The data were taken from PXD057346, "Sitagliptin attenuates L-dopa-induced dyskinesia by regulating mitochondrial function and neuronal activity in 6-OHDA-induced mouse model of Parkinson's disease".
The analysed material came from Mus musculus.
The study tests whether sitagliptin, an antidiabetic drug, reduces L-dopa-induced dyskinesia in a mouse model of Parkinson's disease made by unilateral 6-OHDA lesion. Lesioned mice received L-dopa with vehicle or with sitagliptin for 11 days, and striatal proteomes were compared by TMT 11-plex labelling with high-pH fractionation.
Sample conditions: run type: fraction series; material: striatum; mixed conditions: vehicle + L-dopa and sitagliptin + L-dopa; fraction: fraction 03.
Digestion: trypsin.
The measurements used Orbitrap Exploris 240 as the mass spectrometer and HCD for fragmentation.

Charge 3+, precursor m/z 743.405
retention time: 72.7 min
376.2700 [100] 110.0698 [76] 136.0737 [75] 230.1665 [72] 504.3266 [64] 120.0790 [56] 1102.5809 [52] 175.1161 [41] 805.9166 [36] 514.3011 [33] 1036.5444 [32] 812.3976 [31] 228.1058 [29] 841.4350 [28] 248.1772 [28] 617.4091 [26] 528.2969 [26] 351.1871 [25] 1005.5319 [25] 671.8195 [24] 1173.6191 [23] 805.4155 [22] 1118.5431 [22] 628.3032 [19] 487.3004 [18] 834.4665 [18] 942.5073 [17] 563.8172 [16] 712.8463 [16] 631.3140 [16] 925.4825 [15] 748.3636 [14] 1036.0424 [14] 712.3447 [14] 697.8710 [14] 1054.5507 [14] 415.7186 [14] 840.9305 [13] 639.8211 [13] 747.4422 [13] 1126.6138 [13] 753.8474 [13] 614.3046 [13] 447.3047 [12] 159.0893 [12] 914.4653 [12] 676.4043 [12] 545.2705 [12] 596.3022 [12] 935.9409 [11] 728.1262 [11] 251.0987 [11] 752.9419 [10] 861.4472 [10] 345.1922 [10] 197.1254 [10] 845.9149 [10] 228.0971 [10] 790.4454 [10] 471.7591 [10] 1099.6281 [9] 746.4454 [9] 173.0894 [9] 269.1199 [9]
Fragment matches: {"cleaved tag": 230.17, "immonium F": 120.08, "y11": 1102.58, "y1": 175.12, "b14^2+i": 805.92, "b5-NH3": 812.40, "b7^2": 528.30, "b4^2": 351.19, "y10": 1005.53, "y12": 1173.62, "b14^2": 805.42, "y8": 834.47, "b6": 942.51, "b8^2": 563.82, "b6-NH3": 925.48, "b11^2": 697.87, "b15^2": 840.93, "y7": 747.44, "b8": 1126.61, "b16^2": 914.47, "y6": 676.40, "b3": 545.27, "b1": 345.19, "b6^2": 471.76, "internal PGN": 269.12}
Putative peptide: (tmt)-DAERQLLAPGNSAGAFLIR (prob. 99%)
PTMs: a TMT 6/10/11-plex tag on the N-terminus
Explained intensity: 40%
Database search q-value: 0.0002
Protein: Tyrosine-protein kinase Lyn (Lyn, P25911)
Protein positions: 138-156
Order not shown by the fragments: A2-E3, Q5-L6, G10-N11